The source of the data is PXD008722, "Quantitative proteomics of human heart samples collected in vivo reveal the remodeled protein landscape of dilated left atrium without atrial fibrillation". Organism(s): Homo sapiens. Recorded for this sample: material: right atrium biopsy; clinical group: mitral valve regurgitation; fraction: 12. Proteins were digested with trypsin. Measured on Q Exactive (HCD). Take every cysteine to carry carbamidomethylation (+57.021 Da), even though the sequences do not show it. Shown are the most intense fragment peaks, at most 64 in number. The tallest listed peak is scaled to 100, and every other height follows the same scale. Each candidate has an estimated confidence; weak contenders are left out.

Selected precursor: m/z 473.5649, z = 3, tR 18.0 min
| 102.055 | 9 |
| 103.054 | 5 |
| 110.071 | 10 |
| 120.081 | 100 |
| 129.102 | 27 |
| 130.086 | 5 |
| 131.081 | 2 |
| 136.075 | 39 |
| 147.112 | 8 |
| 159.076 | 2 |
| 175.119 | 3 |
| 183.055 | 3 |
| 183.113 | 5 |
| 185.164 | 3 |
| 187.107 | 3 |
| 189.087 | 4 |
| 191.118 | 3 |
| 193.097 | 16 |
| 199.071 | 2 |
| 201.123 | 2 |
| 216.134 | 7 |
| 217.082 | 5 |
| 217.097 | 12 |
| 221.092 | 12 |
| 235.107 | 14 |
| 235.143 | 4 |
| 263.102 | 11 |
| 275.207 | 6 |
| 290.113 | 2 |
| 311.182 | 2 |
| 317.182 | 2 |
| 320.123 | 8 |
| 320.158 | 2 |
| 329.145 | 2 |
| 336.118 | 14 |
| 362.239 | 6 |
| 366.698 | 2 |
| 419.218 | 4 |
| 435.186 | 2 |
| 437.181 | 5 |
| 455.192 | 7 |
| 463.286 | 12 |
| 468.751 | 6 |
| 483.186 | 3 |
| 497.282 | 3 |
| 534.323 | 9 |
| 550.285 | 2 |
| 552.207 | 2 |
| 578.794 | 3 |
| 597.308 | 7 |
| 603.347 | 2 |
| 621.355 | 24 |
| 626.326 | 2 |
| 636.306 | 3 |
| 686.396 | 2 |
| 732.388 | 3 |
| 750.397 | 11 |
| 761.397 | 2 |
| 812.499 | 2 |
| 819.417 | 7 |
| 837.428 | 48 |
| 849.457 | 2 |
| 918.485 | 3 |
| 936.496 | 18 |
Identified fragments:
ion	m/z
y1	147.112
y2	275.207
y3	362.239
y4	463.286
y5	534.323
y6	621.355
y6^2	311.182
y7	750.397
y8	837.428
y8^2	419.218
y9	936.496
y9^2	468.751
y10^2	550.285
y11^2	578.794
y12^2	636.306
b2	263.102
b3	320.123
b4	483.186
y1-18	129.102
y1-17	130.086
y6-18	603.347
y7-18	732.388
y7-18^2	366.698
y8-18	819.417
y9-18	918.485
a2	235.107
a4	455.192
SA-28 internal	131.081
SA internal	159.076
VS internal	187.107
TS internal	189.087
GY-28 internal	193.097
SE-18 internal	199.071
SK internal	216.134
SE internal	217.082
GY internal	221.092
TSK internal	317.182
GYV internal	320.158
DGY internal	336.118
DGYV internal	435.186
imm E	102.055
imm F	120.081
imm Y	136.075
Call: FDGYVSESATSKK - 0.99
PTMs: none
Chemical formula: C62H95N15O23
Monoisotopic mass: 1417.6725 Da
Precursor error: +0.2 ppm
Share of listed intensity explained: 85%
Cleavages seen: 12 of 12
Protein: Long-chain fatty acid transport protein 1 (SLC27A1, Q6PCB7)
Residues whose order the peaks leave open: none